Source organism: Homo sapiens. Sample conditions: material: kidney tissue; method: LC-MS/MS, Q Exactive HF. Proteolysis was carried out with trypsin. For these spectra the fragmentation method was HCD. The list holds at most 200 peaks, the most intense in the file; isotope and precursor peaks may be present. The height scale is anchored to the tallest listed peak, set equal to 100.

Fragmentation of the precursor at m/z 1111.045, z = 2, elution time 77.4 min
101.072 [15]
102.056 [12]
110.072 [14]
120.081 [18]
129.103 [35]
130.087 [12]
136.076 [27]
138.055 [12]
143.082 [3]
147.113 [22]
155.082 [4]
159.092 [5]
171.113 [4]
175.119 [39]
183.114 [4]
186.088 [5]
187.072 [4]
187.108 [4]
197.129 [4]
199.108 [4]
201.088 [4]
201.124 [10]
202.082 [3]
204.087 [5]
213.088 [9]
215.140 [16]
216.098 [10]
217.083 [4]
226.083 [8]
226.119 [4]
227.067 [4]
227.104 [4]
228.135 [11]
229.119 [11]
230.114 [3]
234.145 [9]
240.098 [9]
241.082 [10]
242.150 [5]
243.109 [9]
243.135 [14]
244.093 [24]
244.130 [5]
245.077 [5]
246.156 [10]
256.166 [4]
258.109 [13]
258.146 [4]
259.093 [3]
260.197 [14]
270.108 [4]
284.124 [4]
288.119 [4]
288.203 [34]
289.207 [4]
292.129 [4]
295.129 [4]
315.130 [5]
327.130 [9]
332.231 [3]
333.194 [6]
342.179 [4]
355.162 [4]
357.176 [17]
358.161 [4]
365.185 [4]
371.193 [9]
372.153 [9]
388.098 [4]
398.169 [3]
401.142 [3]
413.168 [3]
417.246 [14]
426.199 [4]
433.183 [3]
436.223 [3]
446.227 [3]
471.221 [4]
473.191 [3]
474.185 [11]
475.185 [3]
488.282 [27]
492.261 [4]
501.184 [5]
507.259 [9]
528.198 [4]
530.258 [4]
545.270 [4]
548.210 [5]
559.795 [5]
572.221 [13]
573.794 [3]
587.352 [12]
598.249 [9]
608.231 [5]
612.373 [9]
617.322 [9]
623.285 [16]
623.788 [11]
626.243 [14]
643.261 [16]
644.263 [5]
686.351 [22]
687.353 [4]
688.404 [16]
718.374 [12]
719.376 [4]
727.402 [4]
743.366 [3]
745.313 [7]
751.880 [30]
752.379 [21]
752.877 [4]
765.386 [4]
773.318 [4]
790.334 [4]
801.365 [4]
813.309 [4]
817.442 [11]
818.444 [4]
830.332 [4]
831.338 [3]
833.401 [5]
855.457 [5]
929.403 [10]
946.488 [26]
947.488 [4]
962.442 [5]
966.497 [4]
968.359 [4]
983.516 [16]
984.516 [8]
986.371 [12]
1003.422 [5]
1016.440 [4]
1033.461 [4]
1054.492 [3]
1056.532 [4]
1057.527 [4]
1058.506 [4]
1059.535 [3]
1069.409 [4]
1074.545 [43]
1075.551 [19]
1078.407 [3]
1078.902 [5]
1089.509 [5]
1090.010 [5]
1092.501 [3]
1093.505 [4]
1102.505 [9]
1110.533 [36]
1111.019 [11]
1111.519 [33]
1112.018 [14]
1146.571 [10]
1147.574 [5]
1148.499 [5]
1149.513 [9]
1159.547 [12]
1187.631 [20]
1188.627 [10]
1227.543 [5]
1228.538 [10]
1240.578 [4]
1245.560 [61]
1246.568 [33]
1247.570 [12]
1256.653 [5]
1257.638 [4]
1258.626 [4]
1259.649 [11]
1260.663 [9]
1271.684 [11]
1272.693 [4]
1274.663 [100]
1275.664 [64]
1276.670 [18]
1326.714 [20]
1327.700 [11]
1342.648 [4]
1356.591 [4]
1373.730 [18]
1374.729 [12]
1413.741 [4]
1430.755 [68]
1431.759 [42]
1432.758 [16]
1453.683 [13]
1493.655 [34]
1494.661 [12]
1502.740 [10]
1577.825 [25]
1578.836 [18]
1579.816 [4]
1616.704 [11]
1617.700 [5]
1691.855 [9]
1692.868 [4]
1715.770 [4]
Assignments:
175.119 → y1+
288.203 → y2+
417.246 → y3+
488.282 → y4+
587.352 → y5+
688.404 → y6+
817.442 → y7+
946.488 → y8+
1074.545 → y9+
1187.631 → y10+
1274.663 → y11+
1373.730 → y12+
1430.755 → y13+
1577.825 → y14+
1691.855 → y15+
243.135 → b2+
358.161 → b3+
790.334 → b7+
1033.461 → b10+
1056.532 → y9-H2O+
1256.653 → y11-H2O+
1257.638 → y11-NH3+
626.243 → b6-NH3+
773.318 → b7-NH3+
830.332 → b8-NH3+
929.403 → b9-NH3+
1016.440 → b10-NH3+
1616.704 → b15-NH3+
1715.770 → b16-NH3+
215.140 → a2+
226.119 → internal GVS-H2O
244.130 → internal GVS
371.193 → internal IQE
401.142 → internal DGNN
433.183 → internal GNNF
101.072 → immonium Q
102.056 → immonium E
120.081 → immonium F
289.207 → y2+ 13C
818.444 → y7+ 13C
831.338 → b8-NH3+ 13C
947.488 → y8+ 13C
1057.527 → y9-H2O+ 13C
1075.551 → y9+ 13C
1188.627 → y10+ 13C
1275.664 → y11+ 13C
1276.670 → y11+ 13C2
1374.729 → y12+ 13C
1431.759 → y13+ 13C
1432.758 → y13+ 13C2
1578.836 → y14+ 13C
1617.700 → b15-NH3+ 13C
1692.868 → y15+ 13C
Rank 1: IEDGNNFGVSIQEETVAELR at M+1
Confidence: 0.90
Elemental formula: C94H150N26O36
Calculated monoisotopic mass: 2219.0706 Da
Cleavages seen: 17 of 19
Protein: Proteasome activator complex subunit 3 (PSME3, P61289)
Residues: 147-166
Taxon: Homo sapiens
Neutral mass: 2220.075 Da (M+1 peak)